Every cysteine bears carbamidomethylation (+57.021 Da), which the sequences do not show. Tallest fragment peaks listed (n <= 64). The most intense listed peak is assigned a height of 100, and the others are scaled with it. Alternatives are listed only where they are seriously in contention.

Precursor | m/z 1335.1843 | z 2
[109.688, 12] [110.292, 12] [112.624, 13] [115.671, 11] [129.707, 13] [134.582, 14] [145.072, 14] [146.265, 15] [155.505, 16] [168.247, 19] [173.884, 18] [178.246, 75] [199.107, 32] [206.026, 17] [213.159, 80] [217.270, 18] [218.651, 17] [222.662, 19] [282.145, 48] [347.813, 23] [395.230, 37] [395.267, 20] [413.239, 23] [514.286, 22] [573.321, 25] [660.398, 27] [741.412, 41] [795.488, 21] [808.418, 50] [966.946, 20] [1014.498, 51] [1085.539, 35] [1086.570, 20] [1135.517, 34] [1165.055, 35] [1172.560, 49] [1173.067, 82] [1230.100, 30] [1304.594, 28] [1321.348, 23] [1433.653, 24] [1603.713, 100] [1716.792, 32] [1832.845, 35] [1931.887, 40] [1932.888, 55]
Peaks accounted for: y6 = 660.40 | y9 +GCH = 1014.50 | y10 +A = 1085.54 | y15 = 1603.71 | y16 +L = 1716.79 | y18 +TN = 1931.89 | y22++ = 1172.56 | b2 +LV = 213.16 | internal-LPTT = 413.24 | internal-PTTIT = 514.29 | y22++ isotope = 1173.07 | y18 isotope = 1932.89
First choice: LVLPTTITNLGNESMAGCHSLAEIK
Certainty: 90%
Elemental formula: C114H193N31O38S2; Share of listed intensity explained: 41%; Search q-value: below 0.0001; Observed mass: 2668.354 Da; Residues whose order the peaks leave open: L1-V2, P4-I7, T8-N9, G11-M15, G17-H19, S20-K25

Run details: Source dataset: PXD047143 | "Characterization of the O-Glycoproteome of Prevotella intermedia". The sample was sourced from Prevotella intermedia ATCC 25611 = DSM 20706. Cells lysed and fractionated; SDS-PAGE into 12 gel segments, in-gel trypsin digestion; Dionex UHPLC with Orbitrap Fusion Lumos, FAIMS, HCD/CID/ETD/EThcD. The sample: strain: ATCC 25611. Proteins were digested with trypsin. Acquisition instrument: Orbitrap Fusion Lumos.